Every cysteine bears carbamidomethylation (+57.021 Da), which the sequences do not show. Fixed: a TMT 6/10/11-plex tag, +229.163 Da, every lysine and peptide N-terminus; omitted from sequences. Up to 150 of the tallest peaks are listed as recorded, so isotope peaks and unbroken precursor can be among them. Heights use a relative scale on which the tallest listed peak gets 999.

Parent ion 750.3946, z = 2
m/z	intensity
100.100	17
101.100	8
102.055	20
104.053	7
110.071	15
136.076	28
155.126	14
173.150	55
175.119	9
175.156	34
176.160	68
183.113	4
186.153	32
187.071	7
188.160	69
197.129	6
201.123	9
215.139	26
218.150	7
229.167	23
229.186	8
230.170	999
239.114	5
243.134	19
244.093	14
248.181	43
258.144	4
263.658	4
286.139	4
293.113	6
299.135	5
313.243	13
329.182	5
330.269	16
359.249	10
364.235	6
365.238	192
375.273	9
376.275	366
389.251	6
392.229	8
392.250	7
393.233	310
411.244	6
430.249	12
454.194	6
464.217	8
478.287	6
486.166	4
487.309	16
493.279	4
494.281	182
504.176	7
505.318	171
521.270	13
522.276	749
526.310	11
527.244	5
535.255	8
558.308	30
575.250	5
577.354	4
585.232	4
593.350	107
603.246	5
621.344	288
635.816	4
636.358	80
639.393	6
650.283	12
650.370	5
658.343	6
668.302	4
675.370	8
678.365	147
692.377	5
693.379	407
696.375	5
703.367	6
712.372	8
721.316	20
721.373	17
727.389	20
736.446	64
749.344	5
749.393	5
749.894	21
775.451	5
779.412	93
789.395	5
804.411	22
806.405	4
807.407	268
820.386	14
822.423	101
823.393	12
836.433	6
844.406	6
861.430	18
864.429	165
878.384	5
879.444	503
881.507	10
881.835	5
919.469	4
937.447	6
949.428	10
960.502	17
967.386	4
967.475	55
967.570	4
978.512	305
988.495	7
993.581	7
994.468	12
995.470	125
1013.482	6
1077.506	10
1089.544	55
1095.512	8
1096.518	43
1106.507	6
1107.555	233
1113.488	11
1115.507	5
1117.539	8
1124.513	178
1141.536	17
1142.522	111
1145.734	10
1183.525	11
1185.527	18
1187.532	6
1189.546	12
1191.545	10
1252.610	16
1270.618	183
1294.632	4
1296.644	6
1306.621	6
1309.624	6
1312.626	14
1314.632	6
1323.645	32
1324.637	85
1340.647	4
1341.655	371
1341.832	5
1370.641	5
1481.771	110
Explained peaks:
y1 +K 376.275
y2 +E 505.318
y3 +M 636.358
y4 +G 693.379
y5 +E 822.423
y6 +G 879.444
y7 +V 978.512
y8 +E 1107.555
b1 +Y 393.233
b2 +E 522.276
b3 +V 621.344
b4 +G 678.365
b5 +E 807.407
b6 +G 864.429
b7 +M 995.470
b8 +E 1124.513
y1-NH3 359.249
y2-H2O 487.309
y4-H2O 675.370
y5-H2O 804.411
y6-H2O 861.430
y7-H2O 960.502
y8-H2O 1089.544
b5-H2O 789.395
b8-H2O 1106.507
a1 365.238
a2 494.281
a3 593.350
a4 650.370
a5 779.412
a6 836.433
a7 967.475
a8 1096.518
int(GE) 187.071
int(GEG) 244.093
int(EVG) 286.139
E immonium 102.055
M immonium 104.053
Y immonium 136.076
cleaved tag 230.170
Possible sequences:
1) YEVGEGMEK [very high]
PTMs: only the fixed ones; Theoretical neutral mass: 1498.7743 Da; Precursor mass error: +0.2 ppm; Protein match: Elongation factor Ts (tsf, P64054); Residues: 271-279; Taxon: Staphylococcus aureus

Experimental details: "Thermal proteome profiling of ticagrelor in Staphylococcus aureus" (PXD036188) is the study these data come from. The sample originates from Staphylococcus aureus. The digesting enzyme was trypsin. Instrument used: Q Exactive.